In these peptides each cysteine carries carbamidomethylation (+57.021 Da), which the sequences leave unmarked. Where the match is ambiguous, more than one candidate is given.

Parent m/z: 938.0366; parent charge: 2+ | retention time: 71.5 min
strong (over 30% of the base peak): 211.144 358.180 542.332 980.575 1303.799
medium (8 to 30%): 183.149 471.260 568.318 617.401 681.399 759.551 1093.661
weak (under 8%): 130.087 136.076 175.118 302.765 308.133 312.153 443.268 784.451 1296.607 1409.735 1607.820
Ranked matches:
- DVPIM(+15.99)PLLPVIEPAQVK (high, 90%)
Chemical formula: C87H147N19O24S | Error: -0.0 ppm | Bonds covered: 6 of 16 | Species: Drosophila melanogaster | Observed mass: 1874.059 Da | Order not fixed by the main ion series: D1-P3, I4-M5, P6-L7, P9-V10, I11-E12, P13-K17
Explained peaks: y5 at 542.332, y7 at 784.451, y9 at 980.575, y10 at 1093.661, y12 at 1303.799, b3 at 312.153, y1-NH3 at 130.087, internal PI-CO at 183.149, internal PI at 211.144, internal PIM(+15.99) at 358.180, internal IM(+15.99)PL at 471.260, internal PIM(+15.99)PL at 568.318, internal PIM(+15.99)PLL at 681.399

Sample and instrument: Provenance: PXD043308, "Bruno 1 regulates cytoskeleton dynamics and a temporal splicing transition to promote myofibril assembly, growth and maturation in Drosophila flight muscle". The sample material stems from Drosophila melanogaster. Recorded for this sample: material: flight muscle. The proteins had been digested by trypsin. Spectra from Q Exactive HF, fragmentation method HCD.